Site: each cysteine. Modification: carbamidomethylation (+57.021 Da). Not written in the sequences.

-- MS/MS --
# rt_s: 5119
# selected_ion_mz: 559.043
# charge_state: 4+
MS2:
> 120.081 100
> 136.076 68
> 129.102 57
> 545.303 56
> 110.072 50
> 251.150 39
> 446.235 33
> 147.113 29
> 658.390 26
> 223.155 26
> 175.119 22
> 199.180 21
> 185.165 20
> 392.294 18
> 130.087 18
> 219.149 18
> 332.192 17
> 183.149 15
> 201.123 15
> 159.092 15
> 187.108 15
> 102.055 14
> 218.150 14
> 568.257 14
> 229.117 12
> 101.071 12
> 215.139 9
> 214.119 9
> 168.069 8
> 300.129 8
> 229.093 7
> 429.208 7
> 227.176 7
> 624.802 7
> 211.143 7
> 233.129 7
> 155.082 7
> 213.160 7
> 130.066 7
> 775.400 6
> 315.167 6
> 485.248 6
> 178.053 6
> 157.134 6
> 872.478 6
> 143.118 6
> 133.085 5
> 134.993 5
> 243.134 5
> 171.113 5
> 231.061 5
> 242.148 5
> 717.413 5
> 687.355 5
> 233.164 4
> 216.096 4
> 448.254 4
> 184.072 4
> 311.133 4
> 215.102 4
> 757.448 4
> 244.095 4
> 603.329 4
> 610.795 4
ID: HLYAKDDYELIDVLVNNAK [almost certain, 99%]
Residues whose order the peaks leave open: H1-L2, Y3-A4, K5-E9
Fragment annotation: [(102.06, "immonium E"), (110.07, "immonium H"), (129.10, "y1-H2O"), (130.09, "y1-NH3"), (136.08, "immonium Y"), (147.11, "y1"), (185.17, "internal-VL-CO"), (187.11, "internal-DV-CO"), (199.18, "internal-LI-CO"), (201.12, "y2-NH3"), (213.16, "internal-VL"), (214.12, "internal-VN"), (215.10, "internal-DV"), (215.14, "internal-EL-CO"), (218.15, "y2"), (223.16, "a2"), (227.18, "internal-LI"), (229.09, "internal-NN"), (229.12, "internal-ID"), (231.06, "internal-DD"), (243.13, "internal-EL"), (251.15, "b2"), (300.13, "internal-NNA"), (315.17, "y3-NH3"), (332.19, "y3"), (429.21, "y4-NH3"), (446.24, "y4"), (485.25, "b4"), (545.30, "y5"), (568.26, "b9++"), (624.80, "b10++"), (658.39, "y6"), (757.45, "y7"), (872.48, "y8")]

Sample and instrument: Sample organism: Homo sapiens. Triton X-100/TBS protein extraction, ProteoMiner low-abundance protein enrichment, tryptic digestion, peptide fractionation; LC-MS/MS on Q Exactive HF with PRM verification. Sample details: material: colon tissue; method: LC-MS/MS, Q Exactive HF. The proteins had been digested by trypsin. Fragmentation type: HCD.